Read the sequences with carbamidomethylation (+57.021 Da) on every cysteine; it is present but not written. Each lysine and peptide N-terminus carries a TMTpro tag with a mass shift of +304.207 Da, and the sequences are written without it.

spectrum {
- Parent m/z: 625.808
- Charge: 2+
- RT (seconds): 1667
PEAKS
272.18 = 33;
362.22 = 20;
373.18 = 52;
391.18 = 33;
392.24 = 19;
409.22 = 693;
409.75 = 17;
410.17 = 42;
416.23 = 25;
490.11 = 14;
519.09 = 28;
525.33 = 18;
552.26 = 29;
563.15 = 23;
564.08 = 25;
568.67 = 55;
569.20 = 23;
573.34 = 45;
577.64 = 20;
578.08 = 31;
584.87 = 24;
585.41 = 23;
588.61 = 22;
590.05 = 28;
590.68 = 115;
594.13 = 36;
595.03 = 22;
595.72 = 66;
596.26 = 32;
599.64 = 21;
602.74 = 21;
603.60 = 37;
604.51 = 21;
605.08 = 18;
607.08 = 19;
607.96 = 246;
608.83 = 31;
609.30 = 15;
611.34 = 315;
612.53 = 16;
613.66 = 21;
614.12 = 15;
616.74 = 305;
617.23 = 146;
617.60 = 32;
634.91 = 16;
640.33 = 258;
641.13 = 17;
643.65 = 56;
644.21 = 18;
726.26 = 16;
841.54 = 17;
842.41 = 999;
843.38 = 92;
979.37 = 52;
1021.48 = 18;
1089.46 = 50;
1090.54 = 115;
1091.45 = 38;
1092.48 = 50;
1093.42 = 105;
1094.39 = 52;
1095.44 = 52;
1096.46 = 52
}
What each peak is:
272.18,y2 +PR
409.22,y3 +H
611.34,y5 +SD
362.22,b1 +G
525.33,b2 +Y
640.33,b3 +D
842.41,b5 +SD
979.37,b6 +H
391.18,y3-18
616.74,precursor-18^2
612.53,y5 13C
843.38,b5 13C
Interpretation: GYDSDHPR
Certainty: 0.99
Molecular formula: C47[13C]7H80N14[15N]2O18 | Calculated mass: 1249.6012 Da | Share of listed intensity explained: 57% | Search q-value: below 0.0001 | Observed mass: 1249.601 Da | Residues whose order the peaks leave open: S4-D5, P7-R8

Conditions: Organism of origin: Streptomyces formicae. Conditions of this sample: material: whole-cell biomass; medium: SFM agar; time: 5 days growth. The protease used was trypsin. The mass spectrometer used was Orbitrap Eclipse, with CID as the fragmentation method. Fragment tolerance: 0.5 m/z.